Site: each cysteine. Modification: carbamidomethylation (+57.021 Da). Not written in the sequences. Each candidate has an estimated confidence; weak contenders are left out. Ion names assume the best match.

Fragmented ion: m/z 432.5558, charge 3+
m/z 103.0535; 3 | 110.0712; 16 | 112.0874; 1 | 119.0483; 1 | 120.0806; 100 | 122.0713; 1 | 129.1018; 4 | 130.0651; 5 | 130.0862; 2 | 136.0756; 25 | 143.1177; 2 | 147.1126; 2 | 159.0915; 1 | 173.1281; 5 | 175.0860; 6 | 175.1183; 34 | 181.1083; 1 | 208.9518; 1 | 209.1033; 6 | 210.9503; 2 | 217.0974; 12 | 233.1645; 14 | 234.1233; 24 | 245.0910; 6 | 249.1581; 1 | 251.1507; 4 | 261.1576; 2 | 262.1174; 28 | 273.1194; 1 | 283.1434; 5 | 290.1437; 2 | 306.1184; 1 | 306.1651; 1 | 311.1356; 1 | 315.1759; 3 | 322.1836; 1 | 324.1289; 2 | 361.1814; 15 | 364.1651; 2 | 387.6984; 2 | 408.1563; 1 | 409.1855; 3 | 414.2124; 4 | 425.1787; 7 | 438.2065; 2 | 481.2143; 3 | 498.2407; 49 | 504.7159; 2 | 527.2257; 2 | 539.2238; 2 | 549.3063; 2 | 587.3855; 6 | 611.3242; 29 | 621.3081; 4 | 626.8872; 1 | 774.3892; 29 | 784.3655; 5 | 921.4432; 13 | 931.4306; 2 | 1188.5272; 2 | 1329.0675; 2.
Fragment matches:
175.12: y1 +R
290.14: y2 +D
361.18: y3 +A
498.24: y4 +H
611.32: y5 +I
306.17: y5++
774.39: y6 +Y
387.70: y6++
921.44: y7 +F
261.16: b2 +IF
273.12: y2-NH3
481.21: y4-NH3
233.16: a2
181.11: internal HA-CO
209.10: internal HA
234.12: internal FN-CO
251.15: internal IH
262.12: internal FN
283.14: internal FY-CO
311.14: internal FY
322.18: internal IHA
324.13: internal HAD
409.19: internal FNF
414.21: internal YIH
425.18: internal NFY
110.07: immonium H
112.09: immonium R-NH3
120.08: immonium F
136.08: immonium Y
First choice: IFNFYIHADR
Conf.: near certain
Molecular formula: C62H86N16O15 | Monoisotopic mass: 1294.6459 Da | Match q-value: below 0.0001 | Source protein: Late competence development protein ComFB (HMPREF9195_02176, A0AA87NK69) | Precursor neutral mass: 1294.646 Da

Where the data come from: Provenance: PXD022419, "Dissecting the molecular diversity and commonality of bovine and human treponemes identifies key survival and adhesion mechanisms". Experimental condition: material: cell pellet. The protease here was trypsin. The instrument was Q Exactive.